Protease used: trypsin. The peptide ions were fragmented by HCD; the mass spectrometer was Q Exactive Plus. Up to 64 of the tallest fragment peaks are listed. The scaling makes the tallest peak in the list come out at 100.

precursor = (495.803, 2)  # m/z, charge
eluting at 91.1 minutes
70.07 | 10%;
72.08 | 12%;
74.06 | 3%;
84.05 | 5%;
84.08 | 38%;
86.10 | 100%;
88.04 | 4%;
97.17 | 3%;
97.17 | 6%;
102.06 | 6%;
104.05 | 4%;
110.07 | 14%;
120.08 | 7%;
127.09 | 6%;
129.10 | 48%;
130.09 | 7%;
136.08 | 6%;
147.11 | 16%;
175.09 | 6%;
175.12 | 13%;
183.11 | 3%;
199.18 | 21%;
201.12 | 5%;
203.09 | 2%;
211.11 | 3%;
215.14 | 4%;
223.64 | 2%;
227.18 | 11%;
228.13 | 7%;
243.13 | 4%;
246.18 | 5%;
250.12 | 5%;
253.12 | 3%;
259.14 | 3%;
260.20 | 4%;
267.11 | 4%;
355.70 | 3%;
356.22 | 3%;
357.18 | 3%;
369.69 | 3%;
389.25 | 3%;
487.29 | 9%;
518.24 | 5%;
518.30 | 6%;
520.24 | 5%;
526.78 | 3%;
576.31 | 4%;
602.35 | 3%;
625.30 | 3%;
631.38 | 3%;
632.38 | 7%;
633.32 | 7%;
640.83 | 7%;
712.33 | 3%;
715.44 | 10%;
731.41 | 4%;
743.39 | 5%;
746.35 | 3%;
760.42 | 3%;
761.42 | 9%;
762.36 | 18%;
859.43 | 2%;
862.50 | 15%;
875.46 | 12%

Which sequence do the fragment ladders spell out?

In neutral form, the 2+ precursor at m/z 495.803 has a mass of 989.591 Da.

With water plus a proton (19.018) as the starting point, the y ladder from the C-terminus reads:
y1 147.11: +128.09 = K
y2 260.20: +113.09 = L/I
y? 602.35: +342.15 = a gap (residues unknown)
y? 715.44: +113.09 = L/I
y? 862.50: +147.06 = F
Gap from the last y ion to MH+: 128.10 = K

The b series is read from the N-terminus and starts from a proton (1.007):
b? 389.25: +388.24 = a gap (residues unknown)
b? 518.30: +129.05 = E
b? 731.41: +213.11 = a gap that fits G + R, or N + V (order open)
What remains between the final b ion and the whole peptide (MH+, less water)? 241.18 = a gap that fits K + L/I (order open)

The steps fix KFLE[213.11 Da]LK, where a mass stands for residues that they leave open. Leu and Ile weigh the same, so both are written L.

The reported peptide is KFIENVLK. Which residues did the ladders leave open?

- NV: calculated 213.111, observed 213.11
Total: 989.591 Da calculated, 989.591 Da from the precursor.

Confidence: 0.99
Peaks accounted for: immonium V at 72.08, immonium E-H2O at 84.05, immonium K-NH3 at 84.08, immonium L/I at 86.10, immonium E at 102.06, immonium F at 120.08, y1-H2O at 129.10, y1-NH3 at 130.09, y1 at 147.11, b2-NH3 at 259.14, y2 at 260.20, internal-IEN at 357.18, b3 at 389.25, prec-NH3^2+ at 487.29, b4 at 518.30, y5 at 602.35, y6 at 715.44, b6 at 731.41, y7 at 862.50
Another precursor seems to contribute: LLELSEER (2+, m/z 494.77): y1 at 175.12, b2 at 227.18, b3 at 356.22, y4 at 520.24, y5 at 633.32, y6 at 762.36